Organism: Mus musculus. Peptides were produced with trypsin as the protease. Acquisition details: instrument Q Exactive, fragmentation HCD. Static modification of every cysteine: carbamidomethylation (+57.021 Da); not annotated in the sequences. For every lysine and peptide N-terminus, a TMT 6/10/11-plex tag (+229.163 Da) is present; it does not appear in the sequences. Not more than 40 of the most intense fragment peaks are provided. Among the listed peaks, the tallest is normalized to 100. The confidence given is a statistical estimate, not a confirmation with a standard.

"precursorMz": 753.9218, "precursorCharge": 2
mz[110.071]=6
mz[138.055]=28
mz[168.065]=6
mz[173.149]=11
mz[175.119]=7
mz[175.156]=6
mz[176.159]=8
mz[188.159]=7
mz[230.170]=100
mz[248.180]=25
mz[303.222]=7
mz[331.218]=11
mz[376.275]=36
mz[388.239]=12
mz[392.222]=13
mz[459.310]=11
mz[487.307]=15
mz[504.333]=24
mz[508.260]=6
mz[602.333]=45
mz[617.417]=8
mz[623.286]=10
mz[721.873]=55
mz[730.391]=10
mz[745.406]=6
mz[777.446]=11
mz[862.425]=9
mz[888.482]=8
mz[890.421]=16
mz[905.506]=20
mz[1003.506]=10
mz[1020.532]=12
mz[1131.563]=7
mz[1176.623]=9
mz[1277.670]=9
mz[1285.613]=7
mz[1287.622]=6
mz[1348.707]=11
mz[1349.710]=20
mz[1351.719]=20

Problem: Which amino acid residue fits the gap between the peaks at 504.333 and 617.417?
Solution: Subtraction gives 113.084, which matches the residue mass of leucine or isoleucine (L/I) (113.084).

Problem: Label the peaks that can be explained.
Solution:
| m/z | ion |
|---|---|
| 376.275 | y1 +K |
| 504.333 | y2 +Q |
| 617.417 | y3 +I |
| 777.446 | y4 +C |
| 905.506 | y5 +Q |
| 1020.532 | y6 +D |
| 1176.623 | y8 +GV |
| 331.218 | b1 +T |
| 388.239 | b2 +G |
| 487.307 | b3 +V |
| 602.333 | b4 +D |
| 730.391 | b5 +Q |
| 890.421 | b6 +C |
| 1003.506 | b7 +I |
| 1131.563 | b8 +Q |
| 888.482 | y5-NH3 |
| 303.222 | a1 |
| 459.310 | a3 |
| 862.425 | a6 |
| 745.406 | precursor-NH3^2 |
| 230.170 | tag ion |

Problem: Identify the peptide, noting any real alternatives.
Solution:
- TGVDQCIQK, high, 99%

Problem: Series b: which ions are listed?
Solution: b1, b2, b3, b4, b5, b6, b7 and b8.

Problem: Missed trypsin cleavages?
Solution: Zero missed sites.

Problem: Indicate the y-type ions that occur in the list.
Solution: y1, y2, y3, y4, y5, y6 and y8.

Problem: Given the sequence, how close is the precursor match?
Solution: theoretical_mz=753.9212; error=+0.9 ppm.